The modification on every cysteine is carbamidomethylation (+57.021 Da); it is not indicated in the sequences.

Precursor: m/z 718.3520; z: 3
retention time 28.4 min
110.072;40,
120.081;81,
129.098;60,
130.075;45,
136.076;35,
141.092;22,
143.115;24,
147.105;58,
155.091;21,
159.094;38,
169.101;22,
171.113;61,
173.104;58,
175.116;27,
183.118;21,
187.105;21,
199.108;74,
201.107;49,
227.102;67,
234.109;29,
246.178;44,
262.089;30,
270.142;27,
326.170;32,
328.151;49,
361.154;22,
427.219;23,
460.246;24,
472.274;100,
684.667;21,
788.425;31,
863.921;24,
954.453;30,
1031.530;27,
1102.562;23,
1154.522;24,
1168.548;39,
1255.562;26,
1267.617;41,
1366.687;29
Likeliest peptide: TPEVTCVVVDVSHE[Methyl]DPEVK
Assignment confidence: 0.55
Close rivals: TPEVTCVVVDVSHED[Methyl]PEVK (confidence 0.30)
Positional isomers that this scan does not fully resolve.
Precursor neutral mass: 2152.034 Da
Explained peaks, taking the likeliest candidate:
110.072;40 [imm(H)],
120.081;81 [unassigned],
129.098;60 [unassigned],
130.075;45 [unassigned],
136.076;35 [unassigned],
141.092;22 [unassigned],
143.115;24 [unassigned],
147.105;58 [unassigned],
155.091;21 [unassigned],
159.094;38 [unassigned],
169.101;22 [unassigned],
171.113;61 [a2],
173.104;58 [unassigned],
175.116;27 [unassigned],
183.118;21 [unassigned],
187.105;21 [unassigned],
199.108;74 [b2],
201.107;49 [unassigned],
227.102;67 [unassigned],
234.109;29 [unassigned],
246.178;44 [y2],
262.089;30 [unassigned],
270.142;27 [unassigned],
326.170;32 [internal PEV],
328.151;49 [b3],
361.154;22 [internal VTC],
427.219;23 [b4],
460.246;24 [unassigned],
472.274;100 [y4],
684.667;21 [y18³⁺],
788.425;31 [unassigned],
863.921;24 [y15²⁺],
954.453;30 [y8],
1031.530;27 [unassigned],
1102.562;23 [unassigned],
1154.522;24 [unassigned],
1168.548;39 [y10],
1255.562;26 [unassigned],
1267.617;41 [y11],
1366.687;29 [y12]

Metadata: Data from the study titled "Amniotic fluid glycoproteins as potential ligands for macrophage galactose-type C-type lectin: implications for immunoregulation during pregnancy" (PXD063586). The sample was obtained from Homo sapiens. The study tests whether human amniotic fluid glycoproteins bind the macrophage galactose-type C-type lectin (MGL, CLEC10A), a possible immunoregulatory route during pregnancy. Amniotic fluid proteins were isolated by MGL pull-down and by the GalNAc-binding lectins WFL and VVL, and identified by LC-MS/MS. MGL-isolated proteins were also separated by gel into fractions. Sample details: material: amniotic fluid. Proteolysis: trypsin. The measurements were made on Orbitrap Exploris 480.